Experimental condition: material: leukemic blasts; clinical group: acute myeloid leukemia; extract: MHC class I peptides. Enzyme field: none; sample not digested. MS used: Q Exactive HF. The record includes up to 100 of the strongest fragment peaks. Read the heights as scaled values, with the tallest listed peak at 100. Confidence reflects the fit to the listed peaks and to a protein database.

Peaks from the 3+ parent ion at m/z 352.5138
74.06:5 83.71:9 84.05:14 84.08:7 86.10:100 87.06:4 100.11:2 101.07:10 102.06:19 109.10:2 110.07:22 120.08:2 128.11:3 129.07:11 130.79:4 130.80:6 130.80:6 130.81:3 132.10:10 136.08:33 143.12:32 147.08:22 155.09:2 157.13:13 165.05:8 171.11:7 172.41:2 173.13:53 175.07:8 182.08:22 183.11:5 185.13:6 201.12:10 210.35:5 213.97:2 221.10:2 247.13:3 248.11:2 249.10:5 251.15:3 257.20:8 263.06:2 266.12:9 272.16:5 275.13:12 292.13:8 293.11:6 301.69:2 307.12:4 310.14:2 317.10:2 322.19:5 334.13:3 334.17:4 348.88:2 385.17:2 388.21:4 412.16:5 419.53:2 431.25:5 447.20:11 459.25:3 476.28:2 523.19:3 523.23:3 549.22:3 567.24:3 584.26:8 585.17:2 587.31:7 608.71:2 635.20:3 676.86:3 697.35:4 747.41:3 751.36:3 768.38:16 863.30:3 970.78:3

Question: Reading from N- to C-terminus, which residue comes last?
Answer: Y, tyrosine.

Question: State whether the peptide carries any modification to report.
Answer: None to report.

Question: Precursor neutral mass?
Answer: It is 1054.520 Da, since (m/z − 1.00728) × 3 gives that value.

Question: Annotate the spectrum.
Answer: [(84.05, "imm(Q-NH3)"), (86.10, "imm(L/I)"), (101.07, "imm(Q)"), (110.07, "imm(H)"), (136.08, "imm(Y)"), (147.08, "a2"), (175.07, "b2"), (182.08, "y1"), (272.16, "internal SIA"), (292.13, "y2-H2O"), (293.11, "y2-NH3"), (310.14, "y2"), (322.19, "internal ALH"), (388.21, "internal LHH"), (447.20, "y3"), (459.25, "internal ALHH"), (584.26, "y4"), (697.35, "y5"), (751.36, "y6-NH3"), (768.38, "y6")]

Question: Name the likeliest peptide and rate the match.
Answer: SSIALHHQY (99%)

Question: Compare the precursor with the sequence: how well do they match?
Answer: The calculated m/z comes out at 352.5138, for an error of 0.0 ppm.

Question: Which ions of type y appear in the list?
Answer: y1, y2, y3, y4, y5 and y6.

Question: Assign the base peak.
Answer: At m/z 86.10: imm(L/I), corresponding to the immonium ion of leucine or isoleucine.